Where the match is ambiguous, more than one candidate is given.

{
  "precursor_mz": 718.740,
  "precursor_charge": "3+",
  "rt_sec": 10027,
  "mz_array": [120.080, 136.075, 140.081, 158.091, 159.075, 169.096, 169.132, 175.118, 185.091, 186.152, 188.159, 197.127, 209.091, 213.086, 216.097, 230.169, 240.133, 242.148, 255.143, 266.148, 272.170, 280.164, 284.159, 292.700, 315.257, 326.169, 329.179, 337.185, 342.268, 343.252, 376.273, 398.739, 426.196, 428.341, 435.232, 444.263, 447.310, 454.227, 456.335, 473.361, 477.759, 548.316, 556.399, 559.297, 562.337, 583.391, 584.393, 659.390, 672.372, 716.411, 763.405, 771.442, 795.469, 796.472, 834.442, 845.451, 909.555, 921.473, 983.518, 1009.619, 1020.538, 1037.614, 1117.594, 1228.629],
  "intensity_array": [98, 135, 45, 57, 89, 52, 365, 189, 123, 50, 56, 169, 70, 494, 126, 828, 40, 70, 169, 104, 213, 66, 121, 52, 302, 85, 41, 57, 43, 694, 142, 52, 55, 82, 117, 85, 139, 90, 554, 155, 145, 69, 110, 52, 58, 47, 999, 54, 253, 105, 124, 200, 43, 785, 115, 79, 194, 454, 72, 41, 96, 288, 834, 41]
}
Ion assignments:
- 584.393: b3
- 1117.594: y10
- 230.169: whole tag
- 796.472: b5
- 343.252: b1
- 456.335: b2
- 213.086: internal PD
- 921.473: y8
- 169.132: internal PV-CO
- 315.257: a1
- 1037.614: b7
- 272.170: y2
- 909.555: b6
- 175.118: y1
- 255.143: y2-NH3
- 197.127: internal PV
- 136.075: imm(Y)
- 216.097: internal SQ
- 763.405: y6
- 185.091: internal PD-CO
- 284.159: internal PVS
- 435.232: y3
- 834.442: y7
- 556.399: a3
- 266.148: y4-NH3 2+
- 1020.538: y9
- 454.227: internal LQPD
- 159.075: internal SA
- 326.169: internal PDL
- 428.341: a2
- 242.148: internal LQ
- 548.316: y4
- 158.091: y1-NH3
- 559.297: y10 2+
- 1009.619: a7
- 1228.629: y11-NH3
- 329.179: internal SQL
Putative IDs:
* (+229.16)-LLQPDLQPVSASQLYPR (prob. 0.99)
PTMs: a TMT 6/10/11-plex tag on the N-terminus; Chemical formula: C95[13C]4H161N24[15N]O28; Calculated mass: 2153.2047 Da; Intensity explained: 80%; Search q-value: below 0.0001; Residues whose order the peaks leave open: P4-D5, S12-Q13

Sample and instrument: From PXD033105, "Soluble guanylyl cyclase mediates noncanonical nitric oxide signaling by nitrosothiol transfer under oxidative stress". The study's record names Mus musculus and Rattus norvegicus. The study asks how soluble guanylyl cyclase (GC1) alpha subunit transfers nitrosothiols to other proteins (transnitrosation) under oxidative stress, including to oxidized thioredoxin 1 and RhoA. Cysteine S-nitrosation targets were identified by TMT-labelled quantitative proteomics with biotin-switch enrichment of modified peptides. Digestion: trypsin. The data come from Q Exactive HF.